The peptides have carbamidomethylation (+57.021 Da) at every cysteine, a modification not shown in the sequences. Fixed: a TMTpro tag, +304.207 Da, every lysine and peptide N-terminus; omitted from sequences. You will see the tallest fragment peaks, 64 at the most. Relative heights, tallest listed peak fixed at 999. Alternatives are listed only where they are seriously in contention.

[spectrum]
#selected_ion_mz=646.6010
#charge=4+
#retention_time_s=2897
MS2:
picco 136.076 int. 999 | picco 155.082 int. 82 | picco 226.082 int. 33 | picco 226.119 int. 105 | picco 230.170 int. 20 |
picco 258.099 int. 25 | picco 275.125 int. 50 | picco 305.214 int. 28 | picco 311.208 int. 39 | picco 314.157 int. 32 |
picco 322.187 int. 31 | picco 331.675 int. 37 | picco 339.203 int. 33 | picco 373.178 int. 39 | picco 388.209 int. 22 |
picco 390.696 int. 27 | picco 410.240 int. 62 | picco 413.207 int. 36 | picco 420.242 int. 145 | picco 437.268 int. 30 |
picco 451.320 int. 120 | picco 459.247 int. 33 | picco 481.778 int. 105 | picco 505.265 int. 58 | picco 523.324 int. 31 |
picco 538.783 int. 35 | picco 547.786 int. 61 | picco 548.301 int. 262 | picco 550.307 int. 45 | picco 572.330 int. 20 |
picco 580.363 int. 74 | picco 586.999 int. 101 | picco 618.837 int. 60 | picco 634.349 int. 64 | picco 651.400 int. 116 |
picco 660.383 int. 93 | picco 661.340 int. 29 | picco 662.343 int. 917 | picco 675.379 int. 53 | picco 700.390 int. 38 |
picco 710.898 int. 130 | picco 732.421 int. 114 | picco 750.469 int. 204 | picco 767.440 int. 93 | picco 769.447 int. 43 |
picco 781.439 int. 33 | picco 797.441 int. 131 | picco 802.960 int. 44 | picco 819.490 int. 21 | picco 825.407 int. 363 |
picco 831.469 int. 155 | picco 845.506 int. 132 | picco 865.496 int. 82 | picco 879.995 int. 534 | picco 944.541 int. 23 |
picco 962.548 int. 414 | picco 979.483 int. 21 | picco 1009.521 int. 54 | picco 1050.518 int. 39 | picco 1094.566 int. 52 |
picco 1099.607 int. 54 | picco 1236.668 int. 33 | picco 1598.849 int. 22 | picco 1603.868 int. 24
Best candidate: DQNYPGAIAIHHPN(deam)VAEK (confident)
Formula: C103[13C]14H181N27[15N]4O34
Theoretical neutral mass: 2582.3738 Da
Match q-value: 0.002
From protein: Protease 1 (P15636)
Residues: 343-360
Species: Achromobacter lyticus
Order not shown by the fragments: none
Fragment annotation: 136.076 -> immonium Y | 155.082 -> int. PG | 226.119 -> int. PGA | 275.125 -> int. HH | 305.214 -> cleaved tag | 322.187 -> int. AIH | 339.203 -> int. PGAI | 388.209 -> int. IHH | 410.240 -> int. PGAIA | 420.242 -> b1+ | 451.320 -> y1+ | 459.247 -> int. AIHH | 481.778 -> y6++ | 523.324 -> int. PGAIAI | 548.301 -> b2+ | 550.307 -> y7++ | 580.363 -> y2+ | 586.999 -> y14+++ | 618.837 -> y8++ | 634.349 -> a3+ | 651.400 -> y3+ | 662.343 -> b3+ | 675.379 -> y9++ | 710.898 -> y10++ | 750.469 -> y4+ | 767.440 -> y11++ | 802.960 -> y12++ | 825.407 -> b4+ | 831.469 -> y13++ | 865.496 -> y5+ | 879.995 -> y14++ | 944.541 -> y6-H2O+ | 962.548 -> y6+ | 979.483 -> b6+ | 1050.518 -> b7+ | 1099.607 -> y7+ | 1236.668 -> y8+

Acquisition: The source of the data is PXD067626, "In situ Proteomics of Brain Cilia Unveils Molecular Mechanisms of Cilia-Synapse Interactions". The sample was sourced from Mus musculus. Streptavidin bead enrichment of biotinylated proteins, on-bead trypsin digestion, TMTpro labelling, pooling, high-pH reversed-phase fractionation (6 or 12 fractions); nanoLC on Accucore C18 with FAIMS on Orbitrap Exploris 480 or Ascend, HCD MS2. Sample conditions: extract: streptavidin-enriched biotinylated proteins; fraction: fraction 4. The digest was prepared with trypsin. Dissociation method: HCD.